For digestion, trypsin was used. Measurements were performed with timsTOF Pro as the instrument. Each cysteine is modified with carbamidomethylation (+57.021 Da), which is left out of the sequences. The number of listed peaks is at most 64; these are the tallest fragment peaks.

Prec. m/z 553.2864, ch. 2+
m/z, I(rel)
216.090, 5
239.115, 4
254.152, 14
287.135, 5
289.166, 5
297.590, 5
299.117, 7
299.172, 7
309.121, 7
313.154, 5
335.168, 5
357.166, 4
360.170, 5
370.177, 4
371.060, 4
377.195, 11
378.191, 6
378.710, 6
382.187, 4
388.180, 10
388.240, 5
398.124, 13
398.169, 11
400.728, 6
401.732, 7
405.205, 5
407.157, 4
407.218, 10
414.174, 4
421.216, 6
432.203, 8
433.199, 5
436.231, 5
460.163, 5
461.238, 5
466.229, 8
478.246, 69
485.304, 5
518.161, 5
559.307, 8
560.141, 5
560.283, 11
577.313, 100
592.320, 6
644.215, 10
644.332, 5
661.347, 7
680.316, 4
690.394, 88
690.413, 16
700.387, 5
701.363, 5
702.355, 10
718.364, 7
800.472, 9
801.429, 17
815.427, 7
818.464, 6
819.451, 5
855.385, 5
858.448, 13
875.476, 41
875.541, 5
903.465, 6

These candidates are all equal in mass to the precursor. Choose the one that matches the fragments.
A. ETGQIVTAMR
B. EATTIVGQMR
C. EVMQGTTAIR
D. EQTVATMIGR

Option A.

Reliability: 0.99
Peak assignments:
mz,ion
287.135,TGQ internal
299.172,GQI internal
360.170,y3-NH3
377.195,y3
398.169,b4-H2O
400.728,y7-H2O 2+
478.246,y4
559.307,y5-H2O
560.283,y5-NH3
577.313,y5
690.394,y6
801.429,y7-NH3
818.464,y7
858.448,y8-NH3
875.476,y8